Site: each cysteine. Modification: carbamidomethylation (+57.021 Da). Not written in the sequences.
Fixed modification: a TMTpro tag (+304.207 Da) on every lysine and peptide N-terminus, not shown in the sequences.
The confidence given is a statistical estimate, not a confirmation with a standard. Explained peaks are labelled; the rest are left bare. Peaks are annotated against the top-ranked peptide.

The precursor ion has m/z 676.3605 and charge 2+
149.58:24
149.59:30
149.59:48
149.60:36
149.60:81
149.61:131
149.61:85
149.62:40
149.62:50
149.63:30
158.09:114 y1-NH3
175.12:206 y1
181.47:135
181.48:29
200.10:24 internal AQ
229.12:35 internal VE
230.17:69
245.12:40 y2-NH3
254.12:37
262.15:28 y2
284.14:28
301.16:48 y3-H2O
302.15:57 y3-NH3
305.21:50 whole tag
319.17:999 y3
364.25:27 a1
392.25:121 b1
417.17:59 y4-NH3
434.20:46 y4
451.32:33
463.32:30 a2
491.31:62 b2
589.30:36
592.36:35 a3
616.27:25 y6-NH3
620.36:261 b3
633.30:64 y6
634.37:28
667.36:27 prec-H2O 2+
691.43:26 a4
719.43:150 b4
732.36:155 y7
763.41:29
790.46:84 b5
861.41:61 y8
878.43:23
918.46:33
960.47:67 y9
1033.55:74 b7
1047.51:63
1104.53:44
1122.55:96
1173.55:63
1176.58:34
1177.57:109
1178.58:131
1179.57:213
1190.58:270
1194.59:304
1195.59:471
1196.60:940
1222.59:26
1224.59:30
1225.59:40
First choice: SVEVAQDGSR [0.99]
Modified residues: only the fixed ones | Formula: C49[13C]7H95N15[15N]2O21 | Calculated mass: 1350.7064 Da | Precursor mass error: +0.0 ppm | Share of listed intensity explained: 43%

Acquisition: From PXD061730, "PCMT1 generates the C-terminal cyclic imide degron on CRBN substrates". Organisms in this study: Homo sapiens and Mus musculus. Proteins were proteolysed with trypsin. The instrument in this experiment was Orbitrap Eclipse; ions were fragmented by HCD.